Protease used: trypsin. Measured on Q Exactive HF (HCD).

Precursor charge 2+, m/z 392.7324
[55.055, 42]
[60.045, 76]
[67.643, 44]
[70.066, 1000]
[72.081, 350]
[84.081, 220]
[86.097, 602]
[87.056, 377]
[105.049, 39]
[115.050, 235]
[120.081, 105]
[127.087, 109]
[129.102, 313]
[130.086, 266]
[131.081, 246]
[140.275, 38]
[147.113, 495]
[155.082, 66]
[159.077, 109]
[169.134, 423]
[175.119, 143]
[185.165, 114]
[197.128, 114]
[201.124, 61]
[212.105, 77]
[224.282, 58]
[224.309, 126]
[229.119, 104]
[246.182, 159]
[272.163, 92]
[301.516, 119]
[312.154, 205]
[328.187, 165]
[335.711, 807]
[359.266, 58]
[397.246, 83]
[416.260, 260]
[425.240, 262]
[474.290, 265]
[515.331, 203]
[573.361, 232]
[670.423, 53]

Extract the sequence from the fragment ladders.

With a charge of 2+, the precursor at m/z 392.7324 amounts to 783.450 Da as a neutral molecule.

y series, read from the C-terminus, starting from water plus a proton (19.018):
y1 147.113: +128.095 = K
y2 246.182: +99.069 = V
y3 359.266: +113.084 = L/I
y4 474.290: +115.024 = D
y5 573.361: +99.071 = V
Subtract the last y ion from the whole peptide (MH+): 211.10 = a gap that fits N + P (order open)

b series | from N-terminus | start H+ (1.007):
b? 115.050: +114.043 = perhaps N, or G + G
b? 212.105: +97.055 = P

From these steps alone: <gap 114.043>PVDLVK. I and L are not distinguished.

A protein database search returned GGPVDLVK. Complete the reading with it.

114.043 = GG (calculated 114.043)
Peptide mass: 783.449 Da (calculated).

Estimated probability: 99%
Ions assigned: 70.066 -> immonium P, 72.081 -> immonium V, 84.081 -> immonium K-17, 86.097 -> immonium L/I, 87.056 -> a2, 115.050 -> b2, 127.087 -> int. GP-28, 129.102 -> y1-18, 130.086 -> y1-17, 147.113 -> y1, 155.082 -> int. GP, 169.134 -> int. PV-28, 197.128 -> int. PV, 201.124 -> int. DL-28, 212.105 -> b3, 229.119 -> int. DL, 246.182 -> y2, 312.154 -> int. PVD, 328.187 -> int. VDL, 335.711 -> y6^2+, 359.266 -> y3, 425.240 -> int. PVDL, 474.290 -> y4, 573.361 -> y5